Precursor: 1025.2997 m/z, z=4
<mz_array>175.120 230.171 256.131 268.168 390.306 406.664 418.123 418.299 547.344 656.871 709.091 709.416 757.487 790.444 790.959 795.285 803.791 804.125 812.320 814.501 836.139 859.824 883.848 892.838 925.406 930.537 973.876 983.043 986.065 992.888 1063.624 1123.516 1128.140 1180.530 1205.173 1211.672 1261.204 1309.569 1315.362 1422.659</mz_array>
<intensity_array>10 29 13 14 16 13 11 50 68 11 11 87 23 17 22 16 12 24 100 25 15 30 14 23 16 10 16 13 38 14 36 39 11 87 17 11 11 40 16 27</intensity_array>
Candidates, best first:
1) (tmtpro)-LEPLGPGGVSGRPGK(tmtpro)DPGEPAVLEGPTLPC(cam)C(cam)YGR [good, 90%]
Formula: C167[13C]14H291N45[15N]4O54S2
Calculated mass: 4097.1324 Da
Error: +9.1 ppm
Intensity explained: 78%
Backbone bonds with an ion: 15 of 33
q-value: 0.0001
From protein: Protein bassoon (Bsn, O88737)
Measured neutral mass: 4097.170 Da
Stretches of unproven order: P3-L4, P6-D16, P17-E19, P26-T27, P29-G33
Assigned peaks: y1 (175.120) | y6 (812.320) | y6++ (406.664) | y7 (925.406) | y9 (1123.516) | y10 (1180.530) | y11 (1309.569) | y12 (1422.659) | b1 (418.299) | b2 (547.344) | b4 (757.487) | b5 (814.501) | b16++ (1063.624) | b16+++ (709.416) | b19++ (1205.173) | b19+++ (803.791) | b20+++ (836.139) | b21+++ (859.824) | b22+++ (892.838) | b23+++ (930.537) | y6-NH3 (795.285) | a1 (390.306) | internal GPT (256.131) | internal PLG (268.168) | internal PC(cam)C(cam) (418.123) | b19+++ 13C (804.125)

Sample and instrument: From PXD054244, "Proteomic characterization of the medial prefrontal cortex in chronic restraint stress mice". The sample was taken from Mus musculus. Sample details: material: medial prefrontal cortex. Protease: trypsin. These spectra were measured on Orbitrap Fusion Lumos.